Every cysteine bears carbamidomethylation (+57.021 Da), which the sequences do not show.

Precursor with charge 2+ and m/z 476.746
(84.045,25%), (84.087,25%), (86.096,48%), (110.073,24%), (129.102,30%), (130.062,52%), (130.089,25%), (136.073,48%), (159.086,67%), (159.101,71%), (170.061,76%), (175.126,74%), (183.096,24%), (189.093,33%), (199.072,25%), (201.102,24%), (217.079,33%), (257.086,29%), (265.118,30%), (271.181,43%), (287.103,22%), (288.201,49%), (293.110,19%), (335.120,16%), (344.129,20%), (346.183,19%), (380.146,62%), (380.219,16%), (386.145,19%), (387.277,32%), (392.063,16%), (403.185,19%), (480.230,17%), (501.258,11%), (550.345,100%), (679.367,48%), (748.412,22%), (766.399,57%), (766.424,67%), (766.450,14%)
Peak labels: 288.201 y2, 387.277 y3, 550.345 y4, 679.367 y5, 766.399 y6, 271.181 y2-NH3, 748.412 y6-H2O, 84.045 imm E-H2O, 86.096 imm L/I, 136.073 imm Y
Match: WSEYVLR [0.98]
PTMs: none | Formula: C45H65N11O12 | Theoretical neutral mass: 951.4814 Da | Cleavages seen: 5 of 6 | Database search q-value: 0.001 | Source protein: Surfactin synthase subunit 2 (srfAB, Q04747) | Residues: 2493-2499 | Organism: Bacillus subtilis | Residues whose order the peaks leave open: L6-R7

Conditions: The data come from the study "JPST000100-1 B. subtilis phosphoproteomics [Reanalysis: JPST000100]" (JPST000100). In terms of species, the sample is from Bacillus subtilis. The sample: extract: phosphopeptide enrichment. Enzyme used for proteolysis: trypsin. These spectra were measured on TripleTOF 5600.